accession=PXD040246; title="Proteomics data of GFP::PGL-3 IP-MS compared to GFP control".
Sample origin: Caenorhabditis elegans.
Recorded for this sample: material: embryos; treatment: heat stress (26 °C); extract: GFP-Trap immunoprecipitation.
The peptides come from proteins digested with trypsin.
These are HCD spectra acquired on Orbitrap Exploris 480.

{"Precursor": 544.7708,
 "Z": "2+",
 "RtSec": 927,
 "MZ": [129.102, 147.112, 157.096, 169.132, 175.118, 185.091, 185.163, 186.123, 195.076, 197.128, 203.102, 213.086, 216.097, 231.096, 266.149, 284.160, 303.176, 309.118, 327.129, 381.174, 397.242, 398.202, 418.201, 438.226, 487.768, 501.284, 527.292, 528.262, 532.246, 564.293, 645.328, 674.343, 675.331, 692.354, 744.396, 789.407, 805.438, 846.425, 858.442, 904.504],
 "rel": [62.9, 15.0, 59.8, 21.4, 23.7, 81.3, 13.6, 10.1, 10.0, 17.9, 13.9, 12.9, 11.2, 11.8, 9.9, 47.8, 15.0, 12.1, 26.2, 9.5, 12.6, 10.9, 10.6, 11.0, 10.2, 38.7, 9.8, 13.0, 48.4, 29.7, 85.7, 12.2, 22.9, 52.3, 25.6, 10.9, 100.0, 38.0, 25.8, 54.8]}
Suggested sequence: ETNVLNNER
Match confidence: very high
Other contenders: -
Elemental formula: C43H73N15O18 | Precursor mass error: +1.1 ppm | Bonds covered: 6 of 8 | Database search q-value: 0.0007 | Protein match: RNA-directed RNA polymerase (rrf-1, G5ECM1) | Position in protein: 1276-1284 | Species: Caenorhabditis elegans | Precursor neutral mass: 1087.527 Da | Stretches of unproven order: E1-T2, N7-E8
Identified fragments: 645.328 [y5]; 532.246 [y4]; 327.129 [b3-H2O]; 858.442 [y7]; 744.396 [y6]; 175.118 [y1]; 203.102 [a2]; 213.086 [b2-H2O]; 231.096 [b2]; 418.201 [y3]